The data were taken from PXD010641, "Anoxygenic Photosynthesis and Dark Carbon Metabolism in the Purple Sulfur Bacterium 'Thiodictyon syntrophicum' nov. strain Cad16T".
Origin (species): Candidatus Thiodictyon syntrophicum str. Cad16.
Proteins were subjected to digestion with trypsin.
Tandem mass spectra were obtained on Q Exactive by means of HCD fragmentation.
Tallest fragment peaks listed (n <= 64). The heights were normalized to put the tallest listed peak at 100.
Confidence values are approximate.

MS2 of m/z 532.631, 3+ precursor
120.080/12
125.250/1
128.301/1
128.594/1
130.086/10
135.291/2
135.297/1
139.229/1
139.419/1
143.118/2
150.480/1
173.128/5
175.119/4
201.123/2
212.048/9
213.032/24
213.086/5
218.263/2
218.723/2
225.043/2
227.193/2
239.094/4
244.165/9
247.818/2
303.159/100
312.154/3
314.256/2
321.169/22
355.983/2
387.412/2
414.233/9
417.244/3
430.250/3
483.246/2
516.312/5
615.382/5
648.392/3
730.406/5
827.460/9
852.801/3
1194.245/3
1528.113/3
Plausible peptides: {"SIQAQGIAPDVVLER": "almost certain, 99%"}
Formula: C69H118N20O23 | Bond coverage: 7 of 14 | Protein match: Peptidase (THSYN_00135, A0A2K8U1S6) | Taxon: Candidatus Thiodictyon | Measured neutral mass: 1594.871 Da
Interpreted peaks:
120.080/12 = ?
125.250/1 = ?
128.301/1 = ?
128.594/1 = ?
130.086/10 = ?
135.291/2 = ?
135.297/1 = ?
139.229/1 = ?
139.419/1 = ?
143.118/2 = ?
150.480/1 = ?
173.128/5 = a(2)
175.119/4 = y(1)
201.123/2 = b(2)
212.048/9 = ?
213.032/24 = ?
213.086/5 = ?
218.263/2 = ?
218.723/2 = ?
225.043/2 = ?
227.193/2 = ?
239.094/4 = ?
244.165/9 = ?
247.818/2 = ?
303.159/100 = ?
312.154/3 = b(3)-NH3
314.256/2 = ?
321.169/22 = ?
355.983/2 = ?
387.412/2 = ?
414.233/9 = y(7)²⁺
417.244/3 = y(3)
430.250/3 = ?
483.246/2 = ?
516.312/5 = y(4)
615.382/5 = y(5)
648.392/3 = ?
730.406/5 = y(6)
827.460/9 = y(7)
852.801/3 = ?
1194.245/3 = ?
1528.113/3 = ?